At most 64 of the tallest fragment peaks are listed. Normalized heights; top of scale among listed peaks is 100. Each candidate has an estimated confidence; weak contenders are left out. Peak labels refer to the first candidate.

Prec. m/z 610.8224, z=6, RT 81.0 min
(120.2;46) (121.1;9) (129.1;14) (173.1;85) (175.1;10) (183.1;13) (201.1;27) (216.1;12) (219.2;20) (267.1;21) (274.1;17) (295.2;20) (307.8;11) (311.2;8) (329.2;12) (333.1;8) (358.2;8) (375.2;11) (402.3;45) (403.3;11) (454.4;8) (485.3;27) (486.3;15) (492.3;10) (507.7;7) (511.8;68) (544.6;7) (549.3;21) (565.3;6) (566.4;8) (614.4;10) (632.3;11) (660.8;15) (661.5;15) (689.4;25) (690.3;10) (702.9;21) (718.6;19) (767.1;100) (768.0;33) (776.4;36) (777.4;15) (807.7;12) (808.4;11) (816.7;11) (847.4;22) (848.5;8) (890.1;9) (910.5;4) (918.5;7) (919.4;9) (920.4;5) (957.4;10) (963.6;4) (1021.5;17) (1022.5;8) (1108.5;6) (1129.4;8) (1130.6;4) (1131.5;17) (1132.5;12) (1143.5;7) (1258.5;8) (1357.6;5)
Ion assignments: 120.2 immonium F, 129.1 y1-H2O, 173.1 a2, 183.1 b2-H2O, 201.1 b2, 307.8 y5++, 311.2 b3-H2O, 329.2 b3, 402.3 y3, 403.3 y3 13C, 454.4 y7++, 492.3 b4, 511.8 y8++ or b9++, 614.4 y5, 660.8 y11++, 718.6 y12++, 767.1 y13++, 816.7 y14++, 847.4 y21+++, 890.1 y15++, 963.6 y16++
Candidate peptides:
1. LSQYLDSSQVKPLFQFFVPDALNDRHPDVRK (very strong)
Modifications: none
Molecular formula: C167H255N45O48
Theoretical neutral mass: 3658.8896 Da
Explained intensity: 50%
Bonds covered: 13 of 30
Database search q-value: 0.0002
Source protein: Stalled ribosome sensor GCN1 (GCN1, Q92616)
Protein positions: 1244-1274
Protein's organism: Homo sapiens
Order taken from the database: L1-S2, L5-V10, K11-Q15, A21-D24, R25-H26, P27-D28, V29-K31

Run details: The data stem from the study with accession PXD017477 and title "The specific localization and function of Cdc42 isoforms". Origin (species): Homo sapiens. GFP-Trap pull-down from transfected HEK cell lysates, on-bead trypsin/LysC digestion, C18 StageTip desalting; nanoLC C18 50 cm, 100 min gradient, Orbitrap Fusion with HCD and ion-trap MS/MS; Sequest HT/Proteome Discoverer search results (.msf). Proteolytic enzyme: trypsin. These are HCD spectra acquired on Orbitrap Fusion. Fragment tolerance: 0.5 m/z.